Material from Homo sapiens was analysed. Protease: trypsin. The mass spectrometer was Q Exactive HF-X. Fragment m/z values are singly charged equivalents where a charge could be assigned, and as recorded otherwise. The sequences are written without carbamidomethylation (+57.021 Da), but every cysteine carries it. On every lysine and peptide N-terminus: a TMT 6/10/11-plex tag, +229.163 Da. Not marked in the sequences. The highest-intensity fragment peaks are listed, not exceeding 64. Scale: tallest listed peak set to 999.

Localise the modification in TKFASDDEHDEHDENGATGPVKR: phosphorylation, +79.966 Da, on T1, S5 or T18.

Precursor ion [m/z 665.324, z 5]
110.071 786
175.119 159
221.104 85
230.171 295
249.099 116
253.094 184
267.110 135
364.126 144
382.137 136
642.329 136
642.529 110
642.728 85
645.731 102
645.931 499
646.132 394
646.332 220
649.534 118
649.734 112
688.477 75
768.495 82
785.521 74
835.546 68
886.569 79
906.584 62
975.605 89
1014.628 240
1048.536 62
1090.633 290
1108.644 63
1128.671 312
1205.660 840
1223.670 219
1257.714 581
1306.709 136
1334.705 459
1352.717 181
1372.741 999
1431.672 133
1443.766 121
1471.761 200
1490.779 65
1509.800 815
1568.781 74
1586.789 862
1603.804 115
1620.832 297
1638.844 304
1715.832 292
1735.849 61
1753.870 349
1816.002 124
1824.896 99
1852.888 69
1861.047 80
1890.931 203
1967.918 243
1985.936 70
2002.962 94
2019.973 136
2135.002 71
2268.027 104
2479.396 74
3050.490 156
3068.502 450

Supporting ion data: b2 at 688.477, b3 at 835.546 and b4 at 906.584. Fit: S5, not T1. Checked against y10 at 1257.714, y11 at 1372.741 and y12 at 1509.800: S5 fits, no fit for T18. Modified at S5: TKFAS(ph)DDEHDEHDENGATGPVKR.

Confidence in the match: 0.99
Peak identities: 110.071 Imm-H, 175.119 y1, 230.171 whole tag, 249.099 internal EH-18, 253.094 internal HD, 267.110 internal EH, 364.126 internal DEH-18, 382.137 internal DEH, 645.731 precursor-98^5+, 688.477 b2, 768.495 y5-17, 785.521 y5, 835.546 b3, 886.569 y6, 906.584 b4, 975.605 b5-98, 1014.628 y8, 1090.633 b6-98, 1128.671 y9, 1205.660 b7-98, 1257.714 y10, 1334.705 b8-98, 1372.741 y11, 1471.761 b9-98, 1509.800 y12, 1586.789 b10-98, 1620.832 y13-18, 1638.844 y13, 1715.832 b11-98, 1735.849 y14-18, 1753.870 y14, 1852.888 b12-98, 1890.931 y15, 1967.918 b13-98, 2002.962 y16-17, 2019.973 y16, 2135.002 y17, 2268.027 b16-98, 3050.490 b22-98